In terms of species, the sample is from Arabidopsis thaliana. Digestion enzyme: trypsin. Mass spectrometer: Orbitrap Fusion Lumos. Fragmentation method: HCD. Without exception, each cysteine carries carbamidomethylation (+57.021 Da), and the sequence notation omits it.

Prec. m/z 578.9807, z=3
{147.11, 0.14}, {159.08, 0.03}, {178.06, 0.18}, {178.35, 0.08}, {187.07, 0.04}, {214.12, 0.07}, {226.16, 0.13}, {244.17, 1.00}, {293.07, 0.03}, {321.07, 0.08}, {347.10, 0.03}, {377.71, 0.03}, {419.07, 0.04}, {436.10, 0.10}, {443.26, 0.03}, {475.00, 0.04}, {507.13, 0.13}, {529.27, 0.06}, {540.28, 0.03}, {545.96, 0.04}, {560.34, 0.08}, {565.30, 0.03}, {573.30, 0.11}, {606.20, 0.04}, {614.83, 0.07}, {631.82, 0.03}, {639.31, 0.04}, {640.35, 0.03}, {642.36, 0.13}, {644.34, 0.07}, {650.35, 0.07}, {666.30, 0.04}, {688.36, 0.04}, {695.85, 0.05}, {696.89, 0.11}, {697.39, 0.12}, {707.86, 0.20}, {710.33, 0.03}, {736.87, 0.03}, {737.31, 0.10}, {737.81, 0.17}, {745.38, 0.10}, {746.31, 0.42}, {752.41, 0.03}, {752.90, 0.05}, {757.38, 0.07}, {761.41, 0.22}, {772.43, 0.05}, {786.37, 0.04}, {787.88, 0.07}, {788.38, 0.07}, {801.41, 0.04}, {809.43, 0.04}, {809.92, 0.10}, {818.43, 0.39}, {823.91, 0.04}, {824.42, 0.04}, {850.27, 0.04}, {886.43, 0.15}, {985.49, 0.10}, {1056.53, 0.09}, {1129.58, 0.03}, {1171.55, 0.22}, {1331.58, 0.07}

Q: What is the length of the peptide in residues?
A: It contains 16 residues.

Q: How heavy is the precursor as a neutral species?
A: It comes to 1733.920 Da, via (m/z − 1.00728) × 3.

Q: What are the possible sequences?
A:
- VNELRPGTNGHSLNVK (99%)

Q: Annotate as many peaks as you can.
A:
| m/z | ion |
|---|---|
| 147.11 | y1 |
| 214.12 | b2 |
| 377.71 | y7^2 |
| 545.96 | y15^3 |
| 560.34 | y5 |
| 640.35 | y12^2 |
| 688.36 | b13^2 |
| 696.89 | y13^2 |
| 697.39 | y6 |
| 736.87 | b14-NH3^2 |
| 745.38 | b14^2 |
| 752.41 | y14-H2O^2 |
| 752.90 | y14-NH3^2 |
| 761.41 | y14^2 |
| 809.43 | y15-H2O^2 |
| 809.92 | y15-NH3^2 |
| 818.43 | y15^2 |
Likely co-fragmented peptide: CCDAVEDIKERDPK (3+, m/z 578.93): y2 244.17, b2 321.07, b3 436.10, b4 507.13, b5 606.20, y5 644.34, y6 772.43, b7 850.27, y9 1129.58